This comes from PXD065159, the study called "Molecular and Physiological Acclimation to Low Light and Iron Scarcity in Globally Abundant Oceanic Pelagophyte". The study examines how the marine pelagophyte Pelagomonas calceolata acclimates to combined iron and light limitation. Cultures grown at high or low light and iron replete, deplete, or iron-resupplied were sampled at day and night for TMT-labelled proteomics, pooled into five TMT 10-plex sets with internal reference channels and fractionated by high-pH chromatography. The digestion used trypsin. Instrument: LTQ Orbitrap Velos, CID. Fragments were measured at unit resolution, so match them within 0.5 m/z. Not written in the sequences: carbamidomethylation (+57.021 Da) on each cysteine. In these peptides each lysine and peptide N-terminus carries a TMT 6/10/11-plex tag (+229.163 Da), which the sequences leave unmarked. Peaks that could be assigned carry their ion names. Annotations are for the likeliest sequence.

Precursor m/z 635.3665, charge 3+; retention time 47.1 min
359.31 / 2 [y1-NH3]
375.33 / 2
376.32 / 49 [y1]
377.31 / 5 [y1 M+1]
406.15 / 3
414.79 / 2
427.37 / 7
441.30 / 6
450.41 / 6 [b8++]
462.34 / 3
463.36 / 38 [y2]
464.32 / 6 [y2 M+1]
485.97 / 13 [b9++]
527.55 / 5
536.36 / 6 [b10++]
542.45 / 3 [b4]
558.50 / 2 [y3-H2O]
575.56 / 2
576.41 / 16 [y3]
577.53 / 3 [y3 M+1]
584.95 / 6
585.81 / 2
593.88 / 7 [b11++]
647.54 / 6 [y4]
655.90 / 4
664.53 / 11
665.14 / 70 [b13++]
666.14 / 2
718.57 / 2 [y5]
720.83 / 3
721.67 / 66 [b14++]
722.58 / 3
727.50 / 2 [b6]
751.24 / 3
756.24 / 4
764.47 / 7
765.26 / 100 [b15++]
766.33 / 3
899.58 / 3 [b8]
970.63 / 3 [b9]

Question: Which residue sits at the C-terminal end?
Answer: The residue is lysine (K).

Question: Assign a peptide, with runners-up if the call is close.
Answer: AAAVANTAATDAALSK
Certainty: 99%
Alternatives: none

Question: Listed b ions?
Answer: b4, b6, b8, b9, b10, b11, b13, b14 and b15.

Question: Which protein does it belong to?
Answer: 60S ribosomal protein L13a (PCAL00307_LOCUS20753, A0A7S4A6M8), residues 181 to 196.

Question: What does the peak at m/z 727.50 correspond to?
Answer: At m/z 727.50: b6, corresponding to the first 6 residues (AAAVAN), charge 1+.

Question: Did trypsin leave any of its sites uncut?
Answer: Missed cleavages: none.